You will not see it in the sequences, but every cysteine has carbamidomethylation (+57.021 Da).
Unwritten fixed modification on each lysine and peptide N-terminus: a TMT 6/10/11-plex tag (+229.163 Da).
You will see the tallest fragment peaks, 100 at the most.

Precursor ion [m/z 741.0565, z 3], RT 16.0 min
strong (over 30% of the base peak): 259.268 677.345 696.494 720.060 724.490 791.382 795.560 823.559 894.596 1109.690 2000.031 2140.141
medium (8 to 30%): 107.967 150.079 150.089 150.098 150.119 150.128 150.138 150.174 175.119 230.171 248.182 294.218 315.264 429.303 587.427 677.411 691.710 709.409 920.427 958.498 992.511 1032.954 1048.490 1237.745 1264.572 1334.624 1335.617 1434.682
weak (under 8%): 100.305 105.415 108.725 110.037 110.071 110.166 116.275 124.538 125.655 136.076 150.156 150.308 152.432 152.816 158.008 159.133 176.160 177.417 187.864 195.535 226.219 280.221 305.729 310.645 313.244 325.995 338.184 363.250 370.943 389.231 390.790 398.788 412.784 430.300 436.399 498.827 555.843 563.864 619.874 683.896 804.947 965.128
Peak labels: 110.071 imm H, 136.076 imm Y, 175.119 y1, 230.171 intact tag, 294.218 b1(2+), 338.184 y2, 587.427 b1, 683.896 b8(2+), 696.494 a2, 724.490 b2, 791.382 y7-CH4SO, 795.560 a3, 804.947 b11(2+), 823.559 b3, 894.596 b4, 920.427 y8-CH4SO, 1048.490 y9-CH4SO, 1109.690 b6, 1237.745 b7
Best match: KHVATNQEGGQM[Oxidation]QYR (firm)
Modified residues: oxidation on M12
Elemental formula: C88[13C]8H155N27[15N]2O29S
Theoretical neutral mass: 2220.1475 Da
Precursor error: +0.1 ppm
Bonds covered: 10 of 14
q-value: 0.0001
From protein: Catalase X (katX, P94377)
Position in protein: 393-407
Organism: Bacillus subtilis
Stretches of unproven order: T5-N6, G9-Q11, M12-Q13

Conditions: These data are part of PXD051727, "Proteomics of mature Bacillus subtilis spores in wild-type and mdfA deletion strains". Source organism: Bacillus subtilis PY79. Recorded for this sample: strain: PY79; material: mature spores; extract: high pH reversed-phase peptide fraction; fraction: 4. The enzyme used for digestion was trypsin. Note that the instrument was Orbitrap Fusion.